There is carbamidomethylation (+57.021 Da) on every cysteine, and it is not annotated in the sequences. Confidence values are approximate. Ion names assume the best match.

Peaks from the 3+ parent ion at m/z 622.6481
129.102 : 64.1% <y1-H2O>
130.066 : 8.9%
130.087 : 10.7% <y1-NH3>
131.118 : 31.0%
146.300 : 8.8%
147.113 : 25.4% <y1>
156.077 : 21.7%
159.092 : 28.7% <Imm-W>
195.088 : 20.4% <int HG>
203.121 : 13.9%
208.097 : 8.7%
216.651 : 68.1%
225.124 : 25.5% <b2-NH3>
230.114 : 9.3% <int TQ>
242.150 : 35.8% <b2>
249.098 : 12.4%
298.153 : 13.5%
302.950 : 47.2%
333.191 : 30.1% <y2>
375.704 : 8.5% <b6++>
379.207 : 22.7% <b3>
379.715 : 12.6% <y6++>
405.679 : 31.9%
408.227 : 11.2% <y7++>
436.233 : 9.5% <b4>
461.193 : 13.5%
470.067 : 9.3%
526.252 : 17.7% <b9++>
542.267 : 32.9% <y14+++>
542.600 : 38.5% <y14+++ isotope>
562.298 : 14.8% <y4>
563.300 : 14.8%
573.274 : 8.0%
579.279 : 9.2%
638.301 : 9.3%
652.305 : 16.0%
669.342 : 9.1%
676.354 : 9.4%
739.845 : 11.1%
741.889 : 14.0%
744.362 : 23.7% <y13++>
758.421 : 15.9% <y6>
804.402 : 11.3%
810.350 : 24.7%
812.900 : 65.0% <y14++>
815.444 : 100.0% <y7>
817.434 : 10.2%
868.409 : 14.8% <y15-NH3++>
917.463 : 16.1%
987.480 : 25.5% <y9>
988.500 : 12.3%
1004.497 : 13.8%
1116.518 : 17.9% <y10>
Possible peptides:
1) IQHGWKEGN[+0.9840]GPVTQWK: high
Precursor error: +0.2 ppm; Share of listed intensity explained: 59%; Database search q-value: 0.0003; Protein match: Spindlin-1 (SPIN1, Q9Y657); Taxon: Homo sapiens

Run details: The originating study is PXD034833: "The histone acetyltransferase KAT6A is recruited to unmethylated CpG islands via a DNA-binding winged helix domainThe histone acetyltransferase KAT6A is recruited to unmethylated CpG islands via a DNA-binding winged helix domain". Source species: Homo sapiens. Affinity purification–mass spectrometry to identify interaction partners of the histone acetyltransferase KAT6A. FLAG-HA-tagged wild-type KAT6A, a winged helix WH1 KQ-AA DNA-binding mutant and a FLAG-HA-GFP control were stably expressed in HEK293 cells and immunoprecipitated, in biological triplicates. Experimental condition: strain: HEK293; material: cells; extract: FLAG immunoprecipitation. Enzyme used for proteolysis: trypsin. The peptide ions were fragmented by HCD; the mass spectrometer was Q Exactive HF.